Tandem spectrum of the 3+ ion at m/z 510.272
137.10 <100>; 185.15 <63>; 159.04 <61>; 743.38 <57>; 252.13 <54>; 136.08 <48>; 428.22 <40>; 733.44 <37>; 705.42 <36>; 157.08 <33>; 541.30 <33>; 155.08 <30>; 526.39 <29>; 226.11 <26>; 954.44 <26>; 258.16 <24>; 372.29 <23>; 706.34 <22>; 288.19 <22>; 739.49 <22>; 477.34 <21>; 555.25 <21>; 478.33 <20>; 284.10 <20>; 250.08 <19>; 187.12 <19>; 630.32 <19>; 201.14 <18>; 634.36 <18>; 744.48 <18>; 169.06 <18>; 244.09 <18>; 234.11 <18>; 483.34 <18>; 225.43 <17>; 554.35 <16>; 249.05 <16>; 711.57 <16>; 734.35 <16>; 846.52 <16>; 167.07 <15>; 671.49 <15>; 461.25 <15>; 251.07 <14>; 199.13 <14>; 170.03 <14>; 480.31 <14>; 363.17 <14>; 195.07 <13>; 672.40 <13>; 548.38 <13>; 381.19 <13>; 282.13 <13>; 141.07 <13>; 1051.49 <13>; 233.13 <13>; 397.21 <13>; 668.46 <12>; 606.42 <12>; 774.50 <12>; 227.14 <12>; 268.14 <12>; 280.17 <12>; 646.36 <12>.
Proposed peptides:
  FK[+8.0142]PPPPNSDIGWR[+10.0083] - 99%
Mods: a heavy SILAC label on K2 and a heavy SILAC label on R13
Molecular formula: C59[13C]12H103N13[15N]6O18
Monoisotopic mass: 1527.7953 Da
Explained intensity: 32%
Backbone bonds with an ion: 8 of 12
From protein: Glutamate--cysteine ligase catalytic subunit (GCLC, P48506)
Protein positions: 411-423
Species: Homo sapiens
Precursor neutral mass: 1527.794 Da
Stretches of unproven order: F1-K2, P6-N7, S8-D9, G11-W12
Matched peaks: y1 at 185.15, y3 at 428.22, y4 at 541.30, y6 at 743.38, y6^2 at 372.29, y8 at 954.44, y9 at 1051.49, y9^2 at 526.39, b2 at 284.10, b3 at 381.19, b5^2 at 288.19, y1-H2O at 167.07, b3-H2O or y6-H2O^2 at 363.17, b4-NH3 or y12^3 at 461.25, immonium W at 159.04, y6 isotope at 744.48

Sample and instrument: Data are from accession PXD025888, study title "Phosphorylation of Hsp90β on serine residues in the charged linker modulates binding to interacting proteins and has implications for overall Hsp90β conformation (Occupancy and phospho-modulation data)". The sample comes from Homo sapiens. The instrument was Orbitrap Fusion. Fragment tolerance: 0.5 m/z.